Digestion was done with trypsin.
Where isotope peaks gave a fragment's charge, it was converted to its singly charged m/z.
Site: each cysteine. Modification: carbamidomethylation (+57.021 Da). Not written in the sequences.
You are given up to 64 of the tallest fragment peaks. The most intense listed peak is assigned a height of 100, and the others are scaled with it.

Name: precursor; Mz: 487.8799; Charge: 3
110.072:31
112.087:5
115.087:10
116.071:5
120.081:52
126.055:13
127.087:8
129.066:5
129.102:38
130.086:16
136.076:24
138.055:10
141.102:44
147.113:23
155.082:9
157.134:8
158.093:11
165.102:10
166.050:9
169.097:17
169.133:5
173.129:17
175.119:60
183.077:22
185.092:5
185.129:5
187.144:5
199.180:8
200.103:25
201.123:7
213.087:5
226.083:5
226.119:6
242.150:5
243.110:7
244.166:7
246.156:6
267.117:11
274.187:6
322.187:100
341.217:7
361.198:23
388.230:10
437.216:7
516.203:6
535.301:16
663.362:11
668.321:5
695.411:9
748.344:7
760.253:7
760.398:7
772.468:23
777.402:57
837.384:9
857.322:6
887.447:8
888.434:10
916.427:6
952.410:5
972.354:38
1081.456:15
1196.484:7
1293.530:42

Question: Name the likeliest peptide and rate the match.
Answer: {"APPDEDREDDFR": "secure"}

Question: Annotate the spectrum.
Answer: imm. R-NH3 (112.087) | imm. F (120.081) | a2 (141.102) | y1-NH3 (158.093) | b2 (169.097) | y1 (175.119) | y2 (322.187) | y3 (437.216) | int DEDR (516.203) | y6 (837.384) | y7 (952.410) | y8 (1081.456) | y9 (1196.484) | y10 (1293.530)